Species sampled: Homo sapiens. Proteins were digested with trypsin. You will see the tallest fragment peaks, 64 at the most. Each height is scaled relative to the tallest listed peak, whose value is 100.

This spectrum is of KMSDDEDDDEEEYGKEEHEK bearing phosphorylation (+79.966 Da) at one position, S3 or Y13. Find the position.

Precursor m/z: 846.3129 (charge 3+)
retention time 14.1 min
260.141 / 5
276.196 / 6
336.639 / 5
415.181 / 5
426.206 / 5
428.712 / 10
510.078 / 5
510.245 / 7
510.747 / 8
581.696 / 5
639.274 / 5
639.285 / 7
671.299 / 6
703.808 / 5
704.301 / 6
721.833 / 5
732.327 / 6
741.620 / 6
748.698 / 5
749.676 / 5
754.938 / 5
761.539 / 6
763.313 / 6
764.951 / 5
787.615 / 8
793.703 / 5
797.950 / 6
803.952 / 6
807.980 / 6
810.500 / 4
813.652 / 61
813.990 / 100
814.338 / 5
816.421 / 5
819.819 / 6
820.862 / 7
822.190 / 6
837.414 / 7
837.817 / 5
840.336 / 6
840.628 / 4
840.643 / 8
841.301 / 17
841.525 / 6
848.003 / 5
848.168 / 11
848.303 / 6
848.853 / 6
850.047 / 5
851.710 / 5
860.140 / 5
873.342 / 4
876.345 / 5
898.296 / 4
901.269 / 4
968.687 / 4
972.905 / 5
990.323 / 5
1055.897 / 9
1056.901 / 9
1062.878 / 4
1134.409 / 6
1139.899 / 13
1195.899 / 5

Placement on S3 fits y_8++ at 510.245, y_10++ at 639.285 and y_17++ at 1055.897; placement on Y13 does not. The modification lies on S3, hence KMS(ph)DDEDDDEEEYGKEEHEK.

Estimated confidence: very high, 99%
Fragment assignments:
* 671.30 = y_5
* 428.71 = y_7++
* 510.25 = y_8++
* 639.29 = y_10++
* 703.81 = y_11++
* 876.35 = y_14++
* 1055.90 = y_17++
* 260.14 = b_2
* 901.27 = b_7
* 1062.88 = b_17++
* 1195.90 = b_19++
* 581.70 = b_10-H3PO4++
* 813.65 = parent-H3PO4+++
* 840.63 = parent-NH3+++
* 510.75 = y_8++ iso1
* 813.99 = parent-H3PO4+++ iso1